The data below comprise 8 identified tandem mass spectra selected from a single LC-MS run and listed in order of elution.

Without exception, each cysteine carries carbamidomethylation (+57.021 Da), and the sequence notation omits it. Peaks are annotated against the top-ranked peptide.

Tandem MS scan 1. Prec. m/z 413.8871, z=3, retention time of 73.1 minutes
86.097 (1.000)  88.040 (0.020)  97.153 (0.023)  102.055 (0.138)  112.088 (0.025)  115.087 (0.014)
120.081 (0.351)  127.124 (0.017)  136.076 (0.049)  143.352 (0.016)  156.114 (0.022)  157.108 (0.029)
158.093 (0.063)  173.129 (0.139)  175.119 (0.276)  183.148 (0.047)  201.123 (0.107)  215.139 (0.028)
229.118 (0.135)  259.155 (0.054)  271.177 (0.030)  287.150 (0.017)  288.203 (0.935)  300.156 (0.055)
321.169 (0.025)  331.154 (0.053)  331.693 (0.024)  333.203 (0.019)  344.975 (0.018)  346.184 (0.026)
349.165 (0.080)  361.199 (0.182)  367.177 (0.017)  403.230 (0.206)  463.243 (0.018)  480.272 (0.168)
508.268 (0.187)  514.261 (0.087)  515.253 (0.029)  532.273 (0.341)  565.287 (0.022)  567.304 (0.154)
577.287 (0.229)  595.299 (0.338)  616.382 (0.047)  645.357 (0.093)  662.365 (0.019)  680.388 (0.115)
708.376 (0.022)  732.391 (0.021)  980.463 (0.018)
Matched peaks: 175.119 is y1+, 288.203 is y2+, 403.230 is y3+, 532.273 is y4+, 645.357 is y5+, 732.391 is y6+, 361.199 is b3+, 508.268 is b4+, 595.299 is b5+, 708.376 is b6+, 157.108 is y1-H2O+, 158.093 is y1-NH3+, 271.177 is y2-NH3+, 514.261 is y4-H2O+, 287.150 is b2-NH3+, 577.287 is b5-H2O+, 346.184 is b6-NH3++, 333.203 is a3+, 480.272 is a4+, 567.304 is a5+, 680.388 is a6+, 173.129 is internal SL-CO, 201.123 is internal SL, 229.118 is internal DI, 86.097 is immonium L/I, 88.040 is immonium D, 102.055 is immonium E, 112.088 is immonium R-NH3, 120.081 is immonium F
Leading candidate: RFGFSLEDIR
Confidence: almost certain, 99%

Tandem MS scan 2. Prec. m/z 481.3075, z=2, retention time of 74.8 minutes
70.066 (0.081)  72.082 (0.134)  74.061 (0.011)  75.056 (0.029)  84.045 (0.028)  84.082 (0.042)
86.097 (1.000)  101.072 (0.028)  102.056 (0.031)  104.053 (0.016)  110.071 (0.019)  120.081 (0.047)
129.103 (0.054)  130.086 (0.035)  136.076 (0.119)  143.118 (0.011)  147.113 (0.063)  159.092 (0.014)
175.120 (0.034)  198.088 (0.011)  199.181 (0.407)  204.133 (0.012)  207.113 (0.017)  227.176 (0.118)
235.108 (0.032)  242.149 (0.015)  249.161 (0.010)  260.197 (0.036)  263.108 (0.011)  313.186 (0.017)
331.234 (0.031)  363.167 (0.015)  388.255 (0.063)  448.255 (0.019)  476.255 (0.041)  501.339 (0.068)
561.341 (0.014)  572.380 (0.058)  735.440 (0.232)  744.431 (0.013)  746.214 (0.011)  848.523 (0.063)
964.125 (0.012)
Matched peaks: 147.113 is y1+, 260.197 is y2+, 331.234 is y3+, 388.255 is y4+, 501.339 is y5+, 572.380 is y6+, 735.440 is y7+, 848.523 is y8+, 227.176 is b2+, 129.103 is y1-H2O+, 130.086 is y1-NH3+, 199.181 is a2+, 207.113 is internal YA-CO, 235.108 is internal YA, 242.149 is internal ALG, 313.186 is internal ALGA, 84.082 is immonium K-NH3, 86.097 is immonium L/I, 136.076 is immonium Y
Leading candidate: ILYALGALK
Confidence: almost certain, 99%

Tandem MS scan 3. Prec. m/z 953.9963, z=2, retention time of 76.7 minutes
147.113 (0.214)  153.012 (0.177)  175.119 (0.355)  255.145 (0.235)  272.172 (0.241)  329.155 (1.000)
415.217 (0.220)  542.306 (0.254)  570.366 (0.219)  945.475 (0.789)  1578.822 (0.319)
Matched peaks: 175.119 is y1+, 272.172 is y2+, 542.306 is y5+, 1578.822 is y14+, 329.155 is b3+, 255.145 is y2-NH3+, 945.475 is precursor-NH3++
Leading candidate: RGDFTVNIAYVENGVPR
Confidence: highly likely, 90%

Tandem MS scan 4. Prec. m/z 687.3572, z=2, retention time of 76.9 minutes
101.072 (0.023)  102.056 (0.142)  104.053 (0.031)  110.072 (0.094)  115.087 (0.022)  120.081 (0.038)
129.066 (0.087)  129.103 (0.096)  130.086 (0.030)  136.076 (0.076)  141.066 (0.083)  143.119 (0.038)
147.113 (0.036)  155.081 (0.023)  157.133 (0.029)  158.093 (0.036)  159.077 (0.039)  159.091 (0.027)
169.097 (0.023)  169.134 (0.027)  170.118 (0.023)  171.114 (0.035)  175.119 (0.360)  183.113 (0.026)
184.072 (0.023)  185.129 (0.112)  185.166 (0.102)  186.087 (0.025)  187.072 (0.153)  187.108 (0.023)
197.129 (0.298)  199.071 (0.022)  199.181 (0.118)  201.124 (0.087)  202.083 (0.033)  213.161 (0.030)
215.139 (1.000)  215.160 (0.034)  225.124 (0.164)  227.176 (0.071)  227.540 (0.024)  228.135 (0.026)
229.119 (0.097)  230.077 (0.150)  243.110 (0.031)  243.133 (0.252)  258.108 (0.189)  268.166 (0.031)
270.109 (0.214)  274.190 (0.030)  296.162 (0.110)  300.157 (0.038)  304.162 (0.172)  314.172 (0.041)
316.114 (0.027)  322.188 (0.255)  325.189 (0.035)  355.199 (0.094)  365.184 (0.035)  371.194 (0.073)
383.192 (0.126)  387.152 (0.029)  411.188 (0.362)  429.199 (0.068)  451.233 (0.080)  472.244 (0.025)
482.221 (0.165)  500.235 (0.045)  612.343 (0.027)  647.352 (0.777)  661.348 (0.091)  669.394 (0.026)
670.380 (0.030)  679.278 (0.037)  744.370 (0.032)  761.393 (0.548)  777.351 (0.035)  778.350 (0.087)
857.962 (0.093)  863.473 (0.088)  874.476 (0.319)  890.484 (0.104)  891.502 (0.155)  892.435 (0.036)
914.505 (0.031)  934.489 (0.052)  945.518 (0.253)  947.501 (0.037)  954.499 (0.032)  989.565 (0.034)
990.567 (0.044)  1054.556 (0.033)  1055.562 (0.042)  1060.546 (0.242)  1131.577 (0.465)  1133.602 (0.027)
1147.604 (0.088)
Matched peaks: 175.119 is y1+, 322.188 is y2+, 451.233 is y3+, 647.352 is y5+, 761.393 is y6+, 874.476 is y7+, 945.518 is y8+, 1060.546 is y9+, 1131.577 is y10+, 243.133 is b2+, 314.172 is b3+, 429.199 is b4+, 500.235 is b5+, 158.093 is y1-NH3+, 744.370 is y6-NH3+, 225.124 is b2-H2O+, 296.162 is b3-H2O+, 411.188 is b4-H2O+, 482.221 is b5-H2O+, 102.056 is a1+, 215.139 is a2+, 472.244 is a5+, 157.133 is internal IA-CO, 159.077 is internal AD-CO, 169.134 is internal PV-CO, 185.129 is internal IA, 187.072 is internal AD, 197.129 is internal PV, 201.124 is internal VE-CO, 228.135 is internal LN, 229.119 is internal VE, 258.108 is internal ADA, 300.157 is internal IAD, 325.189 is internal LNP, 371.194 is internal IADA, 120.081 is immonium F
Leading candidate: EIADALNPVEFR
Confidence: almost certain, 99%

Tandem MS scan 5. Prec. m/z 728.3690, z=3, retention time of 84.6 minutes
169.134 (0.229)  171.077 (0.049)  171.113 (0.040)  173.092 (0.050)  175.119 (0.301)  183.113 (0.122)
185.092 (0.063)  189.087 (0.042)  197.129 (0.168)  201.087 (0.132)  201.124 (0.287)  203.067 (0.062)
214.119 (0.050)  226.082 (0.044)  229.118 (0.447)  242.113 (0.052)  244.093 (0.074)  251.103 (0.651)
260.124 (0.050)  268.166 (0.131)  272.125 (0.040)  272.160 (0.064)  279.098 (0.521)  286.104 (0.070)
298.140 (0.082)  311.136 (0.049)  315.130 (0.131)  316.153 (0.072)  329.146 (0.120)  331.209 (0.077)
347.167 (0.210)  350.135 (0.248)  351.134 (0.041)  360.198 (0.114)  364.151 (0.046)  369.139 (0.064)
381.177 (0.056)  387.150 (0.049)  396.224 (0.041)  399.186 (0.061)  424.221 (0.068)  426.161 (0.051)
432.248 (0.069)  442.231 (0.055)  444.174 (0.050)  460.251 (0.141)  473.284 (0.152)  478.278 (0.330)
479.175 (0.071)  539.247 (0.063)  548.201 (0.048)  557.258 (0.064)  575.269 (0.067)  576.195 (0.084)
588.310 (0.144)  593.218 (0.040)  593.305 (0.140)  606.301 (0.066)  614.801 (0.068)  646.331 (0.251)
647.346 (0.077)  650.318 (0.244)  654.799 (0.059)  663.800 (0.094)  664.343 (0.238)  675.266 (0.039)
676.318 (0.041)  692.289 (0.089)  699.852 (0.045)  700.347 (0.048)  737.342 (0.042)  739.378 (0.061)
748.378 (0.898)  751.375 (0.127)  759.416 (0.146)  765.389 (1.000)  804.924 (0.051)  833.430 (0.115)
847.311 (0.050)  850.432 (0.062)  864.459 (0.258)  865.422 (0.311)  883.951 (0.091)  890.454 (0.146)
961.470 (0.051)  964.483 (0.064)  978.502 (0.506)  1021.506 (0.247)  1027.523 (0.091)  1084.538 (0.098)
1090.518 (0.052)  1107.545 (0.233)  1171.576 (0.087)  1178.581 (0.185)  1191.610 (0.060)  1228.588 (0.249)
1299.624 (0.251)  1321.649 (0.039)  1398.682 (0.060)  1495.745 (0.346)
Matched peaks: 175.119 is y1+, 347.167 is y3+, 460.251 is y4+, 646.331 is y5+, 759.416 is y6+, 890.454 is y7+, 1027.523 is y8+, 1084.538 is y9+, 1171.576 is y10+, 1228.588 is y11+, 614.801 is y11++, 1299.624 is y12+, 650.318 is y12++, 1398.682 is y13+, 699.852 is y13++, 1495.745 is y14+, 748.378 is y14++, 804.924 is y15++, 833.430 is y16++, 883.951 is y17++, 229.118 is b2+, 316.153 is b3+, 575.269 is b6+, 739.378 is y14-H2O++, 298.140 is b3-H2O+, 399.186 is b4-H2O+, 557.258 is b6-H2O+, 201.124 is a2+, 242.113 is internal TTG-H2O, 260.124 is internal TTG, 268.166 is internal GLP, 272.160 is internal TGL
Leading candidate: IDSTTGLPVAGSGHMIWIGDR
Confidence: almost certain, 99%
Probably co-isolated: DYAENVTADFGVR [z=2] - 279.098 is b2+, 331.209 is y3+, 350.135 is b3+, 478.278 is y4+, 479.175 is b4+, 593.218 is b5+, 593.305 is y5+, 664.343 is y6+, 692.289 is b6+, 765.389 is y7+, 864.459 is y8+, 978.502 is y9+, 1107.545 is y10+, 1178.581 is y11+

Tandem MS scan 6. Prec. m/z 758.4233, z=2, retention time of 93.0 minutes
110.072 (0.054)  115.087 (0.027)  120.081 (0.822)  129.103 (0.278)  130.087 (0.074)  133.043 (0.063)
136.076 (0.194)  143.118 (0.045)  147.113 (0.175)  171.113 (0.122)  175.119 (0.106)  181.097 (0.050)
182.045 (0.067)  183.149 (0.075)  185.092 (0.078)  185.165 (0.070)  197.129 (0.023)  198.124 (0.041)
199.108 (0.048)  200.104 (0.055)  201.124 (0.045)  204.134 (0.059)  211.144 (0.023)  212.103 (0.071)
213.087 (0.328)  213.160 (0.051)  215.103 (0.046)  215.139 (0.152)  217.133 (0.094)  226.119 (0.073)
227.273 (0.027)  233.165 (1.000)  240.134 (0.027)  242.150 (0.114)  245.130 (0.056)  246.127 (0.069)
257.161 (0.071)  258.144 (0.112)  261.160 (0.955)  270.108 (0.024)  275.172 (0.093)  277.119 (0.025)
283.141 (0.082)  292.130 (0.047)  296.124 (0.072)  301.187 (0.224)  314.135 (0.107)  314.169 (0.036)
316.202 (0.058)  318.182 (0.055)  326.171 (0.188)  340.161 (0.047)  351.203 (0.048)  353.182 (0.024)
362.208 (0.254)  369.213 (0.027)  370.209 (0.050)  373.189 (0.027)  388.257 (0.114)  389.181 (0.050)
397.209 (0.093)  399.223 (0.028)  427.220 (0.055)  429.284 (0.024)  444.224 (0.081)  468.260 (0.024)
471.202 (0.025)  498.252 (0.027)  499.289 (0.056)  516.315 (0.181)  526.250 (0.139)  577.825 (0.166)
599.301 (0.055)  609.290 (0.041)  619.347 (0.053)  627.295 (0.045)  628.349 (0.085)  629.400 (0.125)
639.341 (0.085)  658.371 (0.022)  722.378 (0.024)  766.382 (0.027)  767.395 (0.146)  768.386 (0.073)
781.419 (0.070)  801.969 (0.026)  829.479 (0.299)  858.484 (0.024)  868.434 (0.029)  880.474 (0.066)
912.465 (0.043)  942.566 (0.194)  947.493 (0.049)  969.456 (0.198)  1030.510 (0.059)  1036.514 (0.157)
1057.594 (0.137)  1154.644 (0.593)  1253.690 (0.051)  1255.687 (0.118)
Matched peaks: 147.113 is y1+, 275.172 is y2+, 388.257 is y3+, 516.315 is y4+, 629.400 is y5+, 829.479 is y7+, 942.566 is y8+, 1057.594 is y9+, 1154.644 is y10+, 577.825 is y10++, 1255.687 is y11+, 628.349 is y11++, 261.160 is b2+, 362.208 is b3+, 129.103 is y1-H2O+, 130.087 is y1-NH3+, 257.161 is y2-H2O+, 258.144 is y2-NH3+, 499.289 is y4-NH3+, 619.347 is y11-H2O++, 233.165 is a2+, 171.113 is internal TP-CO, 181.097 is internal TP-H2O, 185.092 is internal PD-CO, 197.129 is internal LT-H2O, 199.108 is internal TP, 213.087 is internal PD, 215.139 is internal LT, 242.150 is internal IQ, 296.124 is internal TPD-H2O, 314.135 is internal TPD, 314.169 is internal LAE, 326.171 is internal PDL, 370.209 is internal QLQ, 397.209 is internal PDLA, 427.220 is internal LTPD, 526.250 is internal PDLAE, 120.081 is immonium F
Leading candidate: FLTPDLAEIQLQK
Confidence: almost certain, 99%

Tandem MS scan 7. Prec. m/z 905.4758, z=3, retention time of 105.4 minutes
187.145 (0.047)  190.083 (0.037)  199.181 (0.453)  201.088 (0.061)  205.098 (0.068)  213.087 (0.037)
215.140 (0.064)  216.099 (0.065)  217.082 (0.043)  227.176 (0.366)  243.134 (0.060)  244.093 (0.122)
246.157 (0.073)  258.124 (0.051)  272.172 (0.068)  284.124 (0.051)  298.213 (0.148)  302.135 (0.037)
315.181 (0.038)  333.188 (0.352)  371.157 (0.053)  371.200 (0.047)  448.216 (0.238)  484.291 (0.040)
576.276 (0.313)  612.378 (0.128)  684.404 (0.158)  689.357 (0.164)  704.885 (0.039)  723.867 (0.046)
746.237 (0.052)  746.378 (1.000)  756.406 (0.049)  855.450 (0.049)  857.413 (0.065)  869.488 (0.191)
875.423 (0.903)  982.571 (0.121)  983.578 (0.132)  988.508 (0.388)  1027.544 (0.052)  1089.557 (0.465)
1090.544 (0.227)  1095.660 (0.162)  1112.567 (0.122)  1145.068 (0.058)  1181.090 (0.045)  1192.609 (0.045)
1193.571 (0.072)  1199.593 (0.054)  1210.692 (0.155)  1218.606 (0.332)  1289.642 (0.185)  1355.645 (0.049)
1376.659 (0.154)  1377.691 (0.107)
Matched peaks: 246.157 is y2+, 333.188 is y3+, 448.216 is y4+, 576.276 is y5+, 689.357 is y6+, 746.378 is y7+, 875.423 is y8+, 988.508 is y9+, 1089.557 is y10+, 1218.606 is y11+, 1289.642 is y12+, 1376.659 is y13+, 227.176 is b2+, 298.213 is b3+, 484.291 is b4+, 612.378 is b5+, 869.488 is b7+, 982.571 is b8+, 1095.660 is b9+, 1210.692 is b10+, 315.181 is y3-H2O+, 216.099 is y4-NH3++, 857.413 is y8-H2O+, 704.885 is b12-NH3++, 855.450 is b15-NH3++, 199.181 is a2+, 187.145 is internal TL-CO, 201.088 is internal AE, 215.140 is internal TL, 243.134 is internal EL, 244.093 is internal DQ, 258.124 is internal AW, 284.124 is internal AET-H2O, 302.135 is internal AET, 983.578 is b8+ isotope
Leading candidate: LIAWKQELLDQSAETLEGLQDSAR
Confidence: almost certain, 99%

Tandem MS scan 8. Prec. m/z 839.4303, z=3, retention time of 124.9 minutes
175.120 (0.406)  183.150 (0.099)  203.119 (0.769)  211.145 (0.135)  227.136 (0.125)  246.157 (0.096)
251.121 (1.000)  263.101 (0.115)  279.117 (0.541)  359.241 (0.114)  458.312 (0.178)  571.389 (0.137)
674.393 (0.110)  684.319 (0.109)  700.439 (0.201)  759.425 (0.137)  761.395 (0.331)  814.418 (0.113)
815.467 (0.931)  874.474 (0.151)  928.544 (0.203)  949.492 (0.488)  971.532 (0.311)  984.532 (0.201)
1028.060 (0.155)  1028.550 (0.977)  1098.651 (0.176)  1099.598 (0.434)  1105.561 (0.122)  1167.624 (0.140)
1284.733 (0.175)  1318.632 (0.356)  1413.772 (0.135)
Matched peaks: 175.120 is y1+, 359.241 is y3+, 761.395 is y6+, 874.474 is y7+, 971.532 is y8+, 1028.550 is y9+, 1099.598 is y10+, 814.418 is b7+, 1318.632 is b11+
Leading candidate: LFLSHTDLEFDVAGPLTWDAIR
Confidence: highly likely, 90%

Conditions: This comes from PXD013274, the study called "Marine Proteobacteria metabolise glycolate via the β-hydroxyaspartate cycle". Sample origin: Paracoccus denitrificans PD1222. Sample conditions: strain: PD1222; material: cells; time: mid-exponential phase; extract: SDS lysate, tryptic peptides (SP3). The digestion used trypsin. Instrument of acquisition: Q Exactive.